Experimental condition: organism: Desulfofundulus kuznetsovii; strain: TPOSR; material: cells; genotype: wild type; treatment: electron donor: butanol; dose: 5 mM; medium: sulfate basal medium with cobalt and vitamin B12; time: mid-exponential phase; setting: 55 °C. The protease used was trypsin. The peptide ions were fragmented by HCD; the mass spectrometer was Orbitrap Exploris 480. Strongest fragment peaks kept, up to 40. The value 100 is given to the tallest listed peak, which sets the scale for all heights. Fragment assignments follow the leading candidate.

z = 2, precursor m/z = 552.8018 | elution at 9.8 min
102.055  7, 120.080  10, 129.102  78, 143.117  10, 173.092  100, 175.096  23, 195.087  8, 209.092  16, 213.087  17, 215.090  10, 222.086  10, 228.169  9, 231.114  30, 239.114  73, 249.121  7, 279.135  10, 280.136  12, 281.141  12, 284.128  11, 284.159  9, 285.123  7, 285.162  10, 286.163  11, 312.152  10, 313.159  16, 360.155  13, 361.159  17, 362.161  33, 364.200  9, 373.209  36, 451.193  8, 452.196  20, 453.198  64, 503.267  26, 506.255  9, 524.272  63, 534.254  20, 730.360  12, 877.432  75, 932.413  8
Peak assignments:
immonium E	102.06
immonium F	120.08
y1-18	129.10
b2	228.17
y3	373.21
y8^2	503.27
y6	730.36
y7	877.43
Best hit: VKFEEVPEK
Est. probability: 0.98
Formula: C51H81N11O16; Theoretical neutral mass: 1103.5863 Da; Mass error: +2.5 ppm; Intensity explained: 27%; Backbone bonds with an ion: 4 of 8; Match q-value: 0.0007; Neutral mass: 1103.589 Da; Termini: one end was not made by the enzyme; Residues whose order the peaks leave open: E4-V6, P7-K9